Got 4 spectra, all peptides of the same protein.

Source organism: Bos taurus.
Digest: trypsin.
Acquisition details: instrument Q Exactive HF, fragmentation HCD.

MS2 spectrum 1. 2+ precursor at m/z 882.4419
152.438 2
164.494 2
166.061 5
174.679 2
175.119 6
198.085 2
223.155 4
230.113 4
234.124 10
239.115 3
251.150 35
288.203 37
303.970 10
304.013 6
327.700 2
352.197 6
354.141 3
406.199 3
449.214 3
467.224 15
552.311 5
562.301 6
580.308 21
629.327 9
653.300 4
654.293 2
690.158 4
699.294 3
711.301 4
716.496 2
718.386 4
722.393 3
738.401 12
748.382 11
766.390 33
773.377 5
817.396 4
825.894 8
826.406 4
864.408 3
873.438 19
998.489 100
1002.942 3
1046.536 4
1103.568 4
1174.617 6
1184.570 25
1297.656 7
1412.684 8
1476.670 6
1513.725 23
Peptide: LHTDLWPQGSPEDIR, secure
Marked peaks:
y1	175.12
y2	288.20
y5	629.33
y7	773.38
y9	998.49
y10	1184.57
y11	1297.66
y12	1412.68
y13	1513.73
y14(2+)	825.89
b2	251.15
b3	352.20
b4	467.22
b5	580.31
b6	766.39
b13	1476.67
b4-H2O	449.21
b5-H2O	562.30
b6-H2O	748.38
a2	223.16
a5	552.31
p-H2O(2+)	873.44
internal HT	239.12
internal HTD	354.14

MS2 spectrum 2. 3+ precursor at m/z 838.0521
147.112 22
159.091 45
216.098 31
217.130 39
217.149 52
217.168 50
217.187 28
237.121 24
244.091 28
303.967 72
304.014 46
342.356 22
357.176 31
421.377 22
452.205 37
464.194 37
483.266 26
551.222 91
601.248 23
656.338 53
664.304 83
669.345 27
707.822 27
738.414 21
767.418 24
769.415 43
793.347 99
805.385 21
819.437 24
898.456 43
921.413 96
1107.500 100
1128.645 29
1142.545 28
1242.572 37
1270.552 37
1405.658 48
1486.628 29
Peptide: GREDVVLEQDTYWQELSC[Carbamidomethyl]ER, secure
Marked peaks:
y3	464.19
y4	551.22
y5	664.30
y6	793.35
y7	921.41
y8	1107.50
y9	1270.55
y11	1486.63
b6	656.34
b7	769.42
b8	898.46
b11	1242.57
b12	1405.66
y7-H2O(2+)	452.21
internal QD-CO	216.10
internal QD	244.09
immonium W	159.09

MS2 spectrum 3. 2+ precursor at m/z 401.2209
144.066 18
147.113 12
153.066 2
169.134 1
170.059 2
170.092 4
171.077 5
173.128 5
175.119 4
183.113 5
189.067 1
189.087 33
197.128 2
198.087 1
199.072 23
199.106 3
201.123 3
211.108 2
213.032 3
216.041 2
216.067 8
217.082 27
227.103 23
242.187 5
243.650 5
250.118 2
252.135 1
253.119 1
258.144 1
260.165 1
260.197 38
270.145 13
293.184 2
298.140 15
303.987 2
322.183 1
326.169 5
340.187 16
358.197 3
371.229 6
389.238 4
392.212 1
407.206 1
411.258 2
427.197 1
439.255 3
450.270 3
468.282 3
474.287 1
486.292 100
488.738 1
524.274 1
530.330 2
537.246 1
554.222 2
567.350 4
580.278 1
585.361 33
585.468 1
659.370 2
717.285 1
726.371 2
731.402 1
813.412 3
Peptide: DTVPELK, secure
Marked peaks:
y1	147.11
y2	260.20
y3	389.24
y4	486.29
y4(2+)	243.65
y5	585.36
y5(2+)	293.18
b2	217.08
y2-H2O	242.19
y3-H2O	371.23
y4-H2O	468.28
y5-H2O	567.35
b2-H2O	199.07
b3-H2O	298.14
a2	189.09
p-H2O(2+)	392.21
internal VP-CO	169.13
internal TV-CO	173.13
internal TV-H2O	183.11
internal VP	197.13
internal PE-CO	199.11
internal TV	201.12
internal PE	227.10
internal VPE	326.17
internal PEL	340.19
internal VPEL	439.26

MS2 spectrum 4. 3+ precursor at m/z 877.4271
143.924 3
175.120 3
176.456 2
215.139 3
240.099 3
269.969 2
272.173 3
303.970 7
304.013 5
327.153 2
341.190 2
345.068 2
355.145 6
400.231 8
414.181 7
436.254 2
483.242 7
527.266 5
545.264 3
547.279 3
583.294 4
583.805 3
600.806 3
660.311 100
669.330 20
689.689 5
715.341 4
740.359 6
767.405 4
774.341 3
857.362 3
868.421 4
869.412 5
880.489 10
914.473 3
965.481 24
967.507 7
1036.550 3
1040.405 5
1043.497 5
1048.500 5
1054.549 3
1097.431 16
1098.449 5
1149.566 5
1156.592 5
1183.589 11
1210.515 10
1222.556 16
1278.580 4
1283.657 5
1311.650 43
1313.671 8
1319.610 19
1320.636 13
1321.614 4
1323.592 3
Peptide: SPRPDTLLSSEQPPC[Carbamidomethyl]PGAAPGDQPR, secure
Marked peaks:
y1	175.12
y2	272.17
y3	400.23
y6	669.33
y7	740.36
y9	868.42
y10	965.48
y10(2+)	483.24
y12	1222.56
y13	1319.61
y13(2+)	660.31
b3	341.19
b7	767.41
b8	880.49
b9	967.51
b10	1054.55
b11	1183.59
b12	1311.65
y14-H2O(2+)	715.34
b10-H2O	1036.55
b11-H2O(2+)	583.29
a12	1283.66
internal TL	215.14
internal PPC[Carbamidomethyl]	355.15
Another precursor seems to contribute: GC[Carbamidomethyl]ITIIGGGDTATC[Carbamidomethyl]C[Carbamidomethyl]AK [z=2] - y10 1040.41, y11 1097.43, y12 1210.52, y13 1323.59

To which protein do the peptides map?
Microtubule associated protein 1A (MAP1A, A0A3Q1M9Z4).